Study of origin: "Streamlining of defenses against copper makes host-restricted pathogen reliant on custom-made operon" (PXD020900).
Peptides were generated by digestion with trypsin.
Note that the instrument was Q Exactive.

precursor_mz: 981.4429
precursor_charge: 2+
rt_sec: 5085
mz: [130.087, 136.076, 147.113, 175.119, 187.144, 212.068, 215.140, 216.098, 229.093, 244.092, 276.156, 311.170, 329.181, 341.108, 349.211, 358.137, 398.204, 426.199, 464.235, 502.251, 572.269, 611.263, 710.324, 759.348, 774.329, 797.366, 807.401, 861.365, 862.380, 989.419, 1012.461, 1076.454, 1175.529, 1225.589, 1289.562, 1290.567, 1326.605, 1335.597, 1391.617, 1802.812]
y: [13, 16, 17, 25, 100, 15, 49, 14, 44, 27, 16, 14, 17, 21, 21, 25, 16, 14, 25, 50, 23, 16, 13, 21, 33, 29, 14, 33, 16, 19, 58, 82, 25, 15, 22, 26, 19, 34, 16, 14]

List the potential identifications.
1) TLNNETNVSQSYM[Oxidation]DTTK: 99%

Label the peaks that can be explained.
* 147.113 = y1
* 349.211 = y3
* 464.235 = y4
* 611.263 = y5
* 774.329 = y6
* 861.365 = y7
* 989.419 = y8
* 1076.454 = y9
* 1175.529 = y10
* 1289.562 = y11
* 215.140 = b2
* 329.181 = b3
* 572.269 = b5
* 130.087 = y1-NH3
* 797.366 = y7-CH4SO
* 1012.461 = y9-CH4SO
* 311.170 = b3-H2O
* 426.199 = b4-NH3
* 187.144 = a2
* 216.098 = int TN
* 229.093 = int NN
* 244.092 = int NE
* 358.137 = int NNE
* 136.076 = Y immonium
* 1290.567 = y11 isotope

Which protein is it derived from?
ABC transporter, substrate-binding protein, family 5 (L490_4417, A0ABR4RPY4), residues 113 to 129.

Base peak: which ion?
Identity of m/z 187.144: a2 - the first 2 residues (TL), charge 1+, minus CO.

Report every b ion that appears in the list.
b2, b3 and b5.